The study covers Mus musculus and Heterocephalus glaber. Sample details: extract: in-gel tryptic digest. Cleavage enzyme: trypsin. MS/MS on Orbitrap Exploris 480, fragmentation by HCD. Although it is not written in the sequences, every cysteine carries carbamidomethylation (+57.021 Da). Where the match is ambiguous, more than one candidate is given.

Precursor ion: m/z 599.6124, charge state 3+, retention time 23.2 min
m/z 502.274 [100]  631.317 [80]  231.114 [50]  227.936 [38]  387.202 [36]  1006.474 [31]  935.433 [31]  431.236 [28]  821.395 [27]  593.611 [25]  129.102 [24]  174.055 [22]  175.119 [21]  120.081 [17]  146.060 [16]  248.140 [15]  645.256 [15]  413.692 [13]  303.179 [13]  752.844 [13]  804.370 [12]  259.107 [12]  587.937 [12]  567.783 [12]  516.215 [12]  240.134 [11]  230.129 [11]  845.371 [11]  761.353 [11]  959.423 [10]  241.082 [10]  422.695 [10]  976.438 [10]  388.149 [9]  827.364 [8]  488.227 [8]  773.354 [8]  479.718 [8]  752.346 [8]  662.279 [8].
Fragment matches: 175.119 (y_1 +R), 303.179 (y_2 +Q), 431.236 (y_3 +Q), 502.274 (y_4 +A), 631.317 (y_5 +E), 821.395 (y_6 +W[Trp->Kynurenin]), 935.433 (y_7 +N), 1006.474 (y_8 +A), 567.783 (y_9^2+ +K), 761.353 (y_12^2+ +EEE), 976.438 (b_8), 804.370 (y_6-NH3), 752.346 (y_12-H2O^2+), 752.844 (y_12-NH3^2+), 259.107 (b_2-NH3), 388.149 (b_3-NH3), 516.215 (b_4-H2O), 645.256 (b_5-H2O), 773.354 (b_6-H2O), 845.371 (b_7-NH3), 422.695 (b_7-H2O^2+), 959.423 (b_8-NH3), 479.718 (b_8-H2O^2+), 248.140 (a_2), 593.611 (prec-H2O^3+), 120.081 (imm(F))
Proposed sequence: QFEEEKANW[Trp->Kynurenin]EAQQR
Posterior probability: 0.90
Elemental formula: C76H113N23O28
Intensity explained: 67%
Backbone bonds with an ion: 10 of 13